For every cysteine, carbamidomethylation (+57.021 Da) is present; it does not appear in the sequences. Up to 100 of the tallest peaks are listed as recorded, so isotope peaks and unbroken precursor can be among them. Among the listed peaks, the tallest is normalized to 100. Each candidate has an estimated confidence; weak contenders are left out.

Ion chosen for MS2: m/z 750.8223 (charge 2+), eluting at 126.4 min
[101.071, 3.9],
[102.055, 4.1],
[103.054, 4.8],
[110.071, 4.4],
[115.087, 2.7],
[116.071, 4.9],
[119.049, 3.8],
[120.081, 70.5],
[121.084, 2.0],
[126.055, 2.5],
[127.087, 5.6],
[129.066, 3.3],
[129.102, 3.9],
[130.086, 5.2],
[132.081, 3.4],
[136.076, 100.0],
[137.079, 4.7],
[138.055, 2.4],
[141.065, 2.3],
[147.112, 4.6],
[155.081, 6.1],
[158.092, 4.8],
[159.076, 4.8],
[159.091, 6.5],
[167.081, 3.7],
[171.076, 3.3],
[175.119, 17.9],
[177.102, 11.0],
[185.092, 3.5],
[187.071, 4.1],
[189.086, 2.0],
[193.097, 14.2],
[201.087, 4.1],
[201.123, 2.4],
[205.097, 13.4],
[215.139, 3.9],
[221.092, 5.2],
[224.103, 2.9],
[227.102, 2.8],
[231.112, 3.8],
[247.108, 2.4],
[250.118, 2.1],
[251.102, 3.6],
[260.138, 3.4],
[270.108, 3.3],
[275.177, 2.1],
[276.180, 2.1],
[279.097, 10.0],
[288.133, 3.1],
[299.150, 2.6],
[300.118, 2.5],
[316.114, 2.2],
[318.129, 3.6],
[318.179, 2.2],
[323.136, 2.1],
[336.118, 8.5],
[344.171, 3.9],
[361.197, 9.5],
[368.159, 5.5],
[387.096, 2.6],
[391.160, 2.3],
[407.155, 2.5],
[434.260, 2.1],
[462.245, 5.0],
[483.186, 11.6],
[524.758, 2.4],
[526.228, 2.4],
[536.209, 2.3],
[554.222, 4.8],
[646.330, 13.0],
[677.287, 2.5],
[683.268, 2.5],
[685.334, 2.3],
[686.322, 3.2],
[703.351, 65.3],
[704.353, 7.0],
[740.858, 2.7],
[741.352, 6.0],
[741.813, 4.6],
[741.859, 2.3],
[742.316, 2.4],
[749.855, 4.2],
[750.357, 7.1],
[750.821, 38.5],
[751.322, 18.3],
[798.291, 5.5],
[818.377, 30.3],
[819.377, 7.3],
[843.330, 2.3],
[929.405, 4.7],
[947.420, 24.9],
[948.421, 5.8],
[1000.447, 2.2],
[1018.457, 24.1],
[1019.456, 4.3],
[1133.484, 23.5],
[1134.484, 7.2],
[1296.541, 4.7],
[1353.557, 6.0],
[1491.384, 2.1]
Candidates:
#1 FGYDAEDGPSTWR | confident
Molecular formula: C67H89N17O23
Theoretical neutral mass: 1499.6317 Da
Error: -1.1 ppm
Intensity explained: 84%
Bonds covered: 11 of 12
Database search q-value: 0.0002
Identified fragments:
102.06 → Imm-E
120.08 → Imm-F
121.08 → Imm-F+i
127.09 → int. GP-CO
136.08 → Imm-Y
137.08 → Imm-Y+i
155.08 → int. GP
158.09 → y1-NH3
159.08 → int. DA-CO
159.09 → Imm-W
167.08 → int. PS-H2O
171.08 → int. ST-H2O
175.12 → y1
177.10 → a2
185.09 → int. PS
187.07 → int. DA
189.09 → int. ST
193.10 → int. GY-CO
201.09 → int. AE
205.10 → b2
221.09 → int. GY
251.10 → int. YD-CO
260.14 → int. TW-CO
270.11 → int. DGP
279.10 → int. YD
288.13 → int. TW
316.11 → int. DAE
336.12 → int. GYD
344.17 → y2-NH3
361.20 → y2
368.16 → b3
407.16 → int. GYDA
462.25 → y3
483.19 → b4
526.23 → a5
536.21 → b5-H2O
554.22 → b5
646.33 → y5
677.29 → y12²⁺
683.27 → b6
685.33 → y6-H2O
686.32 → y6-NH3
703.35 → y6
704.35 → y6+i
741.81 → parent-H2O²⁺
742.32 → parent-H2O²⁺+i
750.82 → parent²⁺
751.32 → parent²⁺+i
798.29 → b7
818.38 → y7
819.38 → y7+i
929.41 → y8-H2O
947.42 → y8
948.42 → y8+i
1000.45 → y9-H2O
1018.46 → y9
1019.46 → y9+i
1133.48 → y10
1134.48 → y10+i
1296.54 → y11
1353.56 → y12

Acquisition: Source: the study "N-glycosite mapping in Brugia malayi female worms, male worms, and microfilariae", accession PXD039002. Sample organism: Brugia malayi. Peptides were generated by digestion with trypsin. Data acquired on Q Exactive.